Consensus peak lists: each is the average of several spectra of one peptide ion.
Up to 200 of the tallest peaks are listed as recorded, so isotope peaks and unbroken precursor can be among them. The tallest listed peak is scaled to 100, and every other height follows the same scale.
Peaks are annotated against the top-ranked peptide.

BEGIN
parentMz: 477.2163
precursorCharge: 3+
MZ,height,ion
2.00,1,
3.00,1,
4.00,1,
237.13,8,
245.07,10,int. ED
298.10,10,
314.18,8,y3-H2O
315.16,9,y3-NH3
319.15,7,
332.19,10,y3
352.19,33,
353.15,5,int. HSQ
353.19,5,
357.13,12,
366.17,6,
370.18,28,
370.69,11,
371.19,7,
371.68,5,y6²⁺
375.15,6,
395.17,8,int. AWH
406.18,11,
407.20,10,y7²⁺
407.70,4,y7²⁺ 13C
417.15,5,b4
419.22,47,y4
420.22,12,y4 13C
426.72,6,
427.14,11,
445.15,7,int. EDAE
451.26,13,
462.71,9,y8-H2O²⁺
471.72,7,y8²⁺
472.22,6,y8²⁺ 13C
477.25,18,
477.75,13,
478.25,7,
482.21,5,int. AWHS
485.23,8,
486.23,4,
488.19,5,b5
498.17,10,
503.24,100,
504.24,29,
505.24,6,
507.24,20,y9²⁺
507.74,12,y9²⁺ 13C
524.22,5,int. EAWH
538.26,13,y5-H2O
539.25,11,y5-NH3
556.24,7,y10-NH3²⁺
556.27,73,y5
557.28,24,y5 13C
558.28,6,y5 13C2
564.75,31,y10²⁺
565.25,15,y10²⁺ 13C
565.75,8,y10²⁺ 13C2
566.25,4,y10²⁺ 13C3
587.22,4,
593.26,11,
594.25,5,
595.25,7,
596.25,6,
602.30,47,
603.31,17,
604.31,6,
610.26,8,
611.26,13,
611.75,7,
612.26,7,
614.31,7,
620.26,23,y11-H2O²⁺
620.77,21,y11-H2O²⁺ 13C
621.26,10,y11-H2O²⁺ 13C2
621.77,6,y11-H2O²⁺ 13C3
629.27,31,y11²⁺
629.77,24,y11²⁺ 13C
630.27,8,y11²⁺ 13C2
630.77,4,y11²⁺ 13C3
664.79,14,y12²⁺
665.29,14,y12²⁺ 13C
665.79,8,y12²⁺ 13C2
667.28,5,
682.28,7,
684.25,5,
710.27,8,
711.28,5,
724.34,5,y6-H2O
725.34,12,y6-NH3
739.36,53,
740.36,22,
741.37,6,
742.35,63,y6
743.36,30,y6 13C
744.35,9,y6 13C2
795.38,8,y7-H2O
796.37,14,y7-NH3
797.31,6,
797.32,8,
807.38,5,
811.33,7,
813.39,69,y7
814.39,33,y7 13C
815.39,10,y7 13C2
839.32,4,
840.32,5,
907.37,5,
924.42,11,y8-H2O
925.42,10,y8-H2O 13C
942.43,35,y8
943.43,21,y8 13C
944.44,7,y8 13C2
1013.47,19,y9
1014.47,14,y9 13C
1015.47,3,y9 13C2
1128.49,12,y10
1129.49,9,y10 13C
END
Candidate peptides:
1) TAEDAEAWHSQGK [very strong, 99%]
Modifications: none; Formula: C60H88N18O23

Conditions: The sample was prepared from Zea mays. Method used for fragmentation: CID.